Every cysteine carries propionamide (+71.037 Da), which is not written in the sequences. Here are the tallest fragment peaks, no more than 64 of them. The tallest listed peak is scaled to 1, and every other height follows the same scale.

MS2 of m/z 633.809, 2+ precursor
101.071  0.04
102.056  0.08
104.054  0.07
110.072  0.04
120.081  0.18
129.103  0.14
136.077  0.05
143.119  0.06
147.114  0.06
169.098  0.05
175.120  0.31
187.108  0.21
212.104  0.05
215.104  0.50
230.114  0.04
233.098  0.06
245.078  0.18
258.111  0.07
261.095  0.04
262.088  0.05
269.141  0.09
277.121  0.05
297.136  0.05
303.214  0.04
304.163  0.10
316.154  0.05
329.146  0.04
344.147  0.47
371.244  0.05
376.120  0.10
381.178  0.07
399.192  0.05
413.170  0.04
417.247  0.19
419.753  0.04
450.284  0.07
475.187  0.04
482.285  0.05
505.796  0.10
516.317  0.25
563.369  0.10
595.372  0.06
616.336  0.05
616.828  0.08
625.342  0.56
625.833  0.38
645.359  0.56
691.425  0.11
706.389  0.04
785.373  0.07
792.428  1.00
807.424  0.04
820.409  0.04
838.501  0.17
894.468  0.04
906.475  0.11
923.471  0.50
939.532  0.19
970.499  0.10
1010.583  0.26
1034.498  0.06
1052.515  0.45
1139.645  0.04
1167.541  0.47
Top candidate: VDEMFEVIER 0.99
Modified residues: none | Elemental formula: C55H87N13O19S | Calculated monoisotopic mass: 1265.5962 Da | Intensity explained: 60% | Protein match: Phosphomethylpyrimidine synthase (SAMN02745219_03344, A0A1M6M6L5) | Protein positions: 143-152 | Measured neutral mass: 1265.603 Da | Residues the ladder does not order: none
Peak labels: y_6 (792.428); y_5 (645.359); y_7 (923.471); b_2 (215.104); b_3 (344.147); y_9 (1167.541); y_8 (1052.515); y_1 (175.120); y_4 (516.317); a_2 (187.108); y_3 (417.247); immonium F (120.081); internal DE (245.078); y_2 (304.163); internal DEM (376.120); immonium E (102.056); immonium M (104.054); y_8-H2O (1034.498); internal FE (277.121); a_3 (316.154); b_4 (475.187)

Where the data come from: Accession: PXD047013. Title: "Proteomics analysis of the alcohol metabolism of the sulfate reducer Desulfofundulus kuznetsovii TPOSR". The sample is from Desulfofundulus sp. TPOSR. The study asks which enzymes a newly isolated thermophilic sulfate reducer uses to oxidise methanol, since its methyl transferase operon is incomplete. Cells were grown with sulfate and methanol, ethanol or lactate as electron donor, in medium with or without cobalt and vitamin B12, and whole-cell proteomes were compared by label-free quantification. Experimental condition: strain: TPOSR (DSM 110707); genome: GCF_011393055.1; material: cells; treatment: lactate (20 mM) as electron donor; time: mid-exponential phase. The digestion used trypsin. Instrument: Orbitrap Exploris 480, HCD.